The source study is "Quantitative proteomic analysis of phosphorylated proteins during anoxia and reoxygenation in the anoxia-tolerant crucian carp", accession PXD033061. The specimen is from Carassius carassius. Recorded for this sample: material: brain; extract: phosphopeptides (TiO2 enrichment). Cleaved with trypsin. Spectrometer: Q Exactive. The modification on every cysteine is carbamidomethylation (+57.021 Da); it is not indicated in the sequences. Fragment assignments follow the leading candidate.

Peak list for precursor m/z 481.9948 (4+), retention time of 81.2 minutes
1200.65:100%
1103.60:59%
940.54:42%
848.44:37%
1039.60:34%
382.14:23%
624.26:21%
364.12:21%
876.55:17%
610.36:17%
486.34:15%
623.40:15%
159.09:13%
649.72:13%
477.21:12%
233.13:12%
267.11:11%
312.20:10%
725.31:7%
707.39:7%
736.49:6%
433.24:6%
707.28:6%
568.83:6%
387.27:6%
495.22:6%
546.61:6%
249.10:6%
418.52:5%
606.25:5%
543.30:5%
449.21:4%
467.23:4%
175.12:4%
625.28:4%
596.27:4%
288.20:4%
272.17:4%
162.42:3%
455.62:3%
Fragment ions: y(1) +R at 175.12; y(2) +I at 288.20; y(3) +V at 387.27; y(4) +V at 486.34; y(5) +H at 623.40; y(5)++ at 312.20; y(6) +L at 736.49; y(8) +GM(+15.99) at 940.54; y(9) +Y at 1103.60; y(10) +P at 1200.65; b(2) +EH at 267.11; b(3) +D at 382.14; b(4) +I at 495.22; b(5) +E at 624.26; b(6) +T at 725.31; y(8)-CH4SO at 876.55; y(9)-CH4SO at 1039.60; b(2)-H2O at 249.10; b(3)-H2O at 364.12; b(4)-H2O at 477.21; b(5)-H2O at 606.25; a(4) at 467.23; a(5) at 596.27
Putative peptide: EHDIETPYGM(+15.99)LHVVIR (prob. 0.99)
Monoisotopic mass: 1923.9513 Da | Precursor mass error: -0.6 ppm | Cleavages seen: 13 of 15 | Measured neutral mass: 1923.950 Da